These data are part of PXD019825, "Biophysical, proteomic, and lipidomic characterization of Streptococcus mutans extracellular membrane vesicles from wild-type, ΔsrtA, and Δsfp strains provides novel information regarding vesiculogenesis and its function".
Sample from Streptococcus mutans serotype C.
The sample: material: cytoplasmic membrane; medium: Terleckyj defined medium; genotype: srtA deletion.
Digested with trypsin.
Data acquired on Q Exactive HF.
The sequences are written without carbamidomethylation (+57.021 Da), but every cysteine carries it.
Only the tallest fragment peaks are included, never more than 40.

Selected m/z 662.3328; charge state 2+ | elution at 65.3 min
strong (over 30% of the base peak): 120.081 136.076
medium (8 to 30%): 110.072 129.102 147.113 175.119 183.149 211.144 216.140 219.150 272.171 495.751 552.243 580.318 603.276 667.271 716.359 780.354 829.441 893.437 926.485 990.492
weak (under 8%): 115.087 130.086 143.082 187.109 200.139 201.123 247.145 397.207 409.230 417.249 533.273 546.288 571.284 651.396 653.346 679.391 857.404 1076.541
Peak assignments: [(175.119, "y1"), (552.243, "y4"), (667.271, "y5"), (780.354, "y6"), (893.437, "y7"), (990.492, "y8"), (495.751, "y8++"), (603.276, "y5-CH4SO"), (716.359, "y6-CH4SO"), (829.441, "y7-CH4SO"), (183.149, "internal-PL-CO"), (211.144, "internal-PL"), (136.076, "immonium Y")]
Plausible peptides:
1. LGYPLLDEM[Oxidation]TR 99%
Monoisotopic mass: 1322.6540 Da | Precursor mass error: -2.3 ppm | Share of listed intensity explained: 55% | Bonds covered: 6 of 10 | Source protein: Glycine--tRNA ligase alpha subunit (glyQ, Q8CWY6) | Taxon: Streptococcus mutans | Neutral mass: 1322.651 Da | Stretches of unproven order: L1-Y3, E8-T10